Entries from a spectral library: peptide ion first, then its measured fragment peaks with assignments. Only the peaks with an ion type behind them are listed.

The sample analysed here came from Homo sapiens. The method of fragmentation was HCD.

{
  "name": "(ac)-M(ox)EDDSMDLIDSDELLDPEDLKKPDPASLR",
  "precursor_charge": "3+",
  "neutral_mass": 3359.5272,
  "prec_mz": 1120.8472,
  "mz_array": [175.119, 190.053, 227.102, 318.092, 342.091, 342.129, 360.102, 447.135, 455.211, 543.323, 549.148, 562.840, 583.306, 618.170, 636.181, 711.404, 733.402, 749.212, 755.402, 790.911, 864.233, 882.250, 883.498, 1069.547, 1124.676, 1127.061, 1183.617, 1184.113, 1465.800],
  "intensity_array": [2, 22, 3, 4, 4, 5, 7, 6, 5, 100, 5, 2, 5, 10, 17, 5, 35, 4, 18, 2, 4, 4, 6, 5, 7, 8, 4, 6, 15],
  "label": ["y1", "b1", "int(PE)", "int(DDS)", "int(EDD-H2O)", "int(DPE)", "int(EDD)", "int(EDDS)", "int(LDPE)", "y5", "b4", "y10++", "int(PEDLK)", "b5-H2O", "b5", "int(PEDLKK)", "y13++", "b6-H2O", "y7", "y14++", "b7-H2O", "b7", "y8", "y19++", "y10", "y20++", "y21++", "y21++ isotope", "y13"]
}
Probability: 0.99

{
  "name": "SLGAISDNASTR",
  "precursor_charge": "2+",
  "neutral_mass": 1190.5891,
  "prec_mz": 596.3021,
  "mz_array": [157.134, 173.129, 175.119, 185.129, 201.124, 242.150, 258.145, 276.168, 301.188, 311.172, 329.183, 363.199, 414.271, 424.256, 434.237, 442.266, 548.279, 663.306, 750.339, 863.424, 934.460, 991.482],
  "intensity_array": [6, 56, 7, 6, 28, 6, 33, 5, 13, 15, 35, 6, 6, 6, 9, 7, 23, 19, 100, 40, 7, 44],
  "label": ["int(AI-CO)", "a2", "y1", "int(AI)", "b2", "int(LGA)", "b3", "y2", "a4", "b4-H2O", "b4", "y3", "a5", "b5-H2O", "y4", "b5", "y5", "y6", "y7", "y8", "y9", "y10"]
}
Probability: 0.99

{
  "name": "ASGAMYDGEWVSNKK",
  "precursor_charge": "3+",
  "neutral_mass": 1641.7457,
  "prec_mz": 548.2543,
  "mz_array": [129.103, 131.082, 136.076, 147.113, 159.076, 198.087, 216.099, 260.106, 389.248, 476.281, 531.764, 575.353, 613.298, 678.815, 714.337, 742.843, 761.429, 786.363, 947.496, 1062.524, 1225.583],
  "intensity_array": [62, 49, 48, 38, 46, 32, 60, 13, 14, 72, 18, 41, 71, 100, 41, 78, 44, 51, 72, 75, 55],
  "label": ["y1-H2O", "a2", "imm(Y)", "y1", "b2", "b3-H2O", "b3", "int(GAM)", "y3", "y4", "y9++", "y5", "y10++", "y11++", "y12++", "y13++", "y6", "y14++", "y8", "y9", "y10"]
}
Probability: 0.99

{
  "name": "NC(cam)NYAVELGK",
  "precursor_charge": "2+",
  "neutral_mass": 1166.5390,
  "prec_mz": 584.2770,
  "mz_array": [147.113, 186.124, 204.134, 247.086, 258.054, 275.080, 278.113, 300.156, 317.217, 349.150, 372.098, 389.122, 428.250, 446.260, 545.328, 616.365, 779.429, 876.444, 893.471],
  "intensity_array": [31, 14, 65, 17, 28, 83, 12, 12, 65, 20, 12, 18, 28, 83, 71, 98, 80, 15, 100],
  "label": ["y1", "y2-H2O", "y2", "a2", "b2-NH3", "b2", "int(NY)", "int(AVE)", "y3", "int(NYA)", "b3-NH3", "b3", "y4-H2O", "y4", "y5", "y6", "y7", "y8-NH3", "y8"]
}
Probability: 0.99

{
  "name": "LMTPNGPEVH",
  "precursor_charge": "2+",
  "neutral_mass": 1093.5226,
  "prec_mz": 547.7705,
  "mz_array": [110.072, 156.077, 217.138, 233.096, 245.133, 255.146, 346.181, 375.184, 416.703, 425.708, 481.246, 482.222, 538.264, 538.765, 594.291, 652.305, 732.332, 749.360, 833.389, 850.407, 921.455, 981.453],
  "intensity_array": [2, 12, 43, 9, 58, 5, 41, 40, 37, 81, 5, 8, 14, 71, 8, 10, 6, 100, 6, 54, 2, 4],
  "label": ["imm(H)", "y1", "a2", "int(MT)", "b2", "y2", "b3", "y7++", "y8-H2O++", "y8++", "y4", "y9-H2O++", "y5", "parent-H2O++", "int(PNGPEV)", "y6", "y7-NH3", "y7", "y8-NH3", "y8", "b9-H2O", "y9"]
}
Probability: 0.99